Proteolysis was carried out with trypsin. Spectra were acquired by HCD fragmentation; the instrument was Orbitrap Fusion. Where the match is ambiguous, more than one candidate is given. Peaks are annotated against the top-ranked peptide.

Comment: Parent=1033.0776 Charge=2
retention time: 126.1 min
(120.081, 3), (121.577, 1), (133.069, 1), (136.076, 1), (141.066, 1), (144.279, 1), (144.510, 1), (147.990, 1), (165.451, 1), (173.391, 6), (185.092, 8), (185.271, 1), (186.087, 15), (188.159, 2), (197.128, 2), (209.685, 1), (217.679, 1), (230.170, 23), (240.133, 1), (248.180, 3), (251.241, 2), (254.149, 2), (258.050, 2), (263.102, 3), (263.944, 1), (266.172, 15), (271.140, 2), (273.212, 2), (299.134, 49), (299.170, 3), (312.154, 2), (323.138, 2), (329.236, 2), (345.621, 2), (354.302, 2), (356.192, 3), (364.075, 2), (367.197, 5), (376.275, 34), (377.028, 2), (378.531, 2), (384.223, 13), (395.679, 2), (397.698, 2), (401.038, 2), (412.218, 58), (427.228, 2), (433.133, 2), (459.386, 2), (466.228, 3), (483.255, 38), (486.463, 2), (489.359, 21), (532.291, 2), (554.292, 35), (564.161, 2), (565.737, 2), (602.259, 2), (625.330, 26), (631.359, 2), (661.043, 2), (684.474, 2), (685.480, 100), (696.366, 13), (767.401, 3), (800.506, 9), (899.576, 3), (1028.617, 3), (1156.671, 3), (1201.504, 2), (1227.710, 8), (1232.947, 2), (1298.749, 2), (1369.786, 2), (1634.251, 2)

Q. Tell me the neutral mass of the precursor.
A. Computed: 2064.141 Da. Method: (m/z − 1.00728) × 2.

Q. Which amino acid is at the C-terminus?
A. Residue: lysine (K).

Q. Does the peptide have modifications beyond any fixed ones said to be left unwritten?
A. Yes, it bears acetylation on the N-terminus and a TMT 6/10/11-plex tag on K19.

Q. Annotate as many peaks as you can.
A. b2 at 185.092 | internal AN at 186.087 | internal PV at 197.128 | tag ion at 230.170 | a3 at 271.140 | b3 at 299.134 | internal ANI at 299.170 | internal VDP at 312.154 | y1 at 376.275 | a4 at 384.223 | b4 at 412.218 | b5-NH3 at 466.228 | b5 at 483.255 | y2 at 489.359 | b6 at 554.292 | b7 at 625.330 | y4 at 685.480 | b8 at 696.366 | b9 at 767.401 | y5 at 800.506 | y6 at 899.576 | y7 at 1028.617 | y8 at 1156.671 | y9 at 1227.710 | y10 at 1298.749 | y11 at 1369.786

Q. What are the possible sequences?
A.
1. (ac)-AANIAAAAAAAQEVDPVLK(tmt), 99%